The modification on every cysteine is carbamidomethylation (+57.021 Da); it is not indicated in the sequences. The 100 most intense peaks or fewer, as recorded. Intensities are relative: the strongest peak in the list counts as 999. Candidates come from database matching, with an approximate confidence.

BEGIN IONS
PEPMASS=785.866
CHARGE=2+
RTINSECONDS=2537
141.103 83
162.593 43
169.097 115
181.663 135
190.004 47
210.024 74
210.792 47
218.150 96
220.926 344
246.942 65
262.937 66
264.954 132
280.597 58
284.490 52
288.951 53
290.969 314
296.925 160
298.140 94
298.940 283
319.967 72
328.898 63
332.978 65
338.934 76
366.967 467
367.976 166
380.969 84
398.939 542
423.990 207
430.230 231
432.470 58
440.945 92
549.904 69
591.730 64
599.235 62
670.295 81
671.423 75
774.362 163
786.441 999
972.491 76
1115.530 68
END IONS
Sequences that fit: {"PAEEGDVVGASEPDAK": "85%"}
Formula: C65H103N17O28
Theoretical neutral mass: 1569.7158 Da
Backbone bonds with an ion: 6 of 15
Taxon: Mycobacterium tuberculosis
Measured neutral mass: 1569.717 Da
Residues the ladder does not order: P1-A2, E4-D6, G9-E12, P13-D14, A15-K16
Peaks accounted for: 430.230 [y4] | 774.362 [y8] | 169.097 [b2] | 218.150 [y2] | 298.140 [b3] | 141.103 [a2] | 972.491 [y10] | 599.235 [b6]

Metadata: Species of origin: Mycobacterium tuberculosis H37Rv. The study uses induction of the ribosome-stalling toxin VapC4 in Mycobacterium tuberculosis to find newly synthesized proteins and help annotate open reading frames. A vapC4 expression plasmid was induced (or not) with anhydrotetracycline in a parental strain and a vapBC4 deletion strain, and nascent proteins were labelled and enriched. The proteins underwent trypsin digestion. Mass spectrometer: Orbitrap Eclipse.